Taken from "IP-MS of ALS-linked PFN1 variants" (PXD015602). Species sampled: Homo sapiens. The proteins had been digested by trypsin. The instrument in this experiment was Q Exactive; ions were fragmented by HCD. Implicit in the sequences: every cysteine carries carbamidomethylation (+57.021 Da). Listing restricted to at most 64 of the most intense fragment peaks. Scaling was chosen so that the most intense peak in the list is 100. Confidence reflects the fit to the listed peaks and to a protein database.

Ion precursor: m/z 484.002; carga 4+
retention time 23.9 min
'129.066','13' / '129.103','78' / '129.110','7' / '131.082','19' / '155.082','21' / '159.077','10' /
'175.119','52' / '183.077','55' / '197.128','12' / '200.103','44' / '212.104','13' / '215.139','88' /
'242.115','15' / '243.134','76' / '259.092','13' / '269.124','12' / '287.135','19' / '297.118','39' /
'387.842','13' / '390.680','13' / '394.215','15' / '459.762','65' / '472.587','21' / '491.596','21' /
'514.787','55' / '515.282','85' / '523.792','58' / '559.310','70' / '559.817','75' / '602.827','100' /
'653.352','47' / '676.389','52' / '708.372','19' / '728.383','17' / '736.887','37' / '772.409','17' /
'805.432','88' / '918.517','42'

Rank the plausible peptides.
LEEAGGATSAQIEMNKKR
Match confidence: 99%
Not ruled out: none found

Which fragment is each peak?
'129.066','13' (int. AG) / '129.103','78' (unassigned) / '129.110','7' (unassigned) / '131.082','19' (int. SA-CO) / '155.082','21' (unassigned) / '159.077','10' (int. SA) /
'175.119','52' (y1) / '183.077','55' (unassigned) / '197.128','12' (unassigned) / '200.103','44' (int. AQ) / '212.104','13' (unassigned) / '215.139','88' (a2) /
'242.115','15' (unassigned) / '243.134','76' (b2) / '259.092','13' (int. EE) / '269.124','12' (int. SAQ-H2O) / '287.135','19' (int. SAQ) / '297.118','39' (unassigned) /
'387.842','13' (unassigned) / '390.680','13' (unassigned) / '394.215','15' (y6-H2O++) / '459.762','65' (y7++) / '472.587','21' (unassigned) / '491.596','21' (unassigned) /
'514.787','55' (y8-H2O++) / '515.282','85' (y8-NH3++) / '523.792','58' (y8++) / '559.310','70' (y9++) / '559.817','75' (y9++ 13C) / '602.827','100' (y10++) /
'653.352','47' (y11++) / '676.389','52' (y5) / '708.372','19' (y13-H2O++) / '728.383','17' (unassigned) / '736.887','37' (y14-H2O++) / '772.409','17' (y15-H2O++) /
'805.432','88' (y6) / '918.517','42' (y7)

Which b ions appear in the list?
b2.